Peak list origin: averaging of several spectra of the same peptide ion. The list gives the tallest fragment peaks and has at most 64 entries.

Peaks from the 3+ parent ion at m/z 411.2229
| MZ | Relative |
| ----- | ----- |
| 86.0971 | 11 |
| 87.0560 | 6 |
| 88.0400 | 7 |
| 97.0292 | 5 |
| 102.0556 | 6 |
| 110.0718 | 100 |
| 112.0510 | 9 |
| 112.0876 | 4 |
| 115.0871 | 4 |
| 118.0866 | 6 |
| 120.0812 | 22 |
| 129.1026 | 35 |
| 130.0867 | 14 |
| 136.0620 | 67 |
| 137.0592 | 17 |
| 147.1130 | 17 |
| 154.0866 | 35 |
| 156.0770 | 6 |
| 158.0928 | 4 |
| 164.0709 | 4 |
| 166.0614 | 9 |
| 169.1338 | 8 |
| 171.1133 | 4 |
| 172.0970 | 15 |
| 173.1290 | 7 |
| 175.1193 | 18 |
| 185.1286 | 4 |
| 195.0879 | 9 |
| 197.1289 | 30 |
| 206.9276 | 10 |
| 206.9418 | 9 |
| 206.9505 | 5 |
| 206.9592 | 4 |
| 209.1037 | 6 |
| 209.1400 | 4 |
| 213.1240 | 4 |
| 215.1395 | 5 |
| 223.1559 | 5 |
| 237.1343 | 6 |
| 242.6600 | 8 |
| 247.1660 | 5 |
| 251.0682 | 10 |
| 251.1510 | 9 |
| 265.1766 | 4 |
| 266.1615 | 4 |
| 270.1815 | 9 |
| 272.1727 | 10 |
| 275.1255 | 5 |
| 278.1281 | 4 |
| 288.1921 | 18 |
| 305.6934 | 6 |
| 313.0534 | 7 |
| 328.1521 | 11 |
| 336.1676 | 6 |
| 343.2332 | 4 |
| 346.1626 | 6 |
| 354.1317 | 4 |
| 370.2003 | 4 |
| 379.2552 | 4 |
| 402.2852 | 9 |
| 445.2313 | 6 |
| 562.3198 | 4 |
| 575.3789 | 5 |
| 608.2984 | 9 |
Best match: HAHVVTTTTHK
Conf.: strong
PTMs: none
Elemental formula: C53H86N18O16
Cleavages seen: 4 of 10
Order not fixed by the main ion series: H1-A2, V5-H10
Identified fragments:
110.07 Imm-H
129.10 y1-H2O
130.09 y1-NH3
147.11 y1
209.10 b2
266.16 y2-H2O
328.15 b3-H2O
336.17 y6-NH3 2+
346.16 b3
445.23 b4

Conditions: The sample derives from Escherichia coli. Method used for fragmentation: HCD.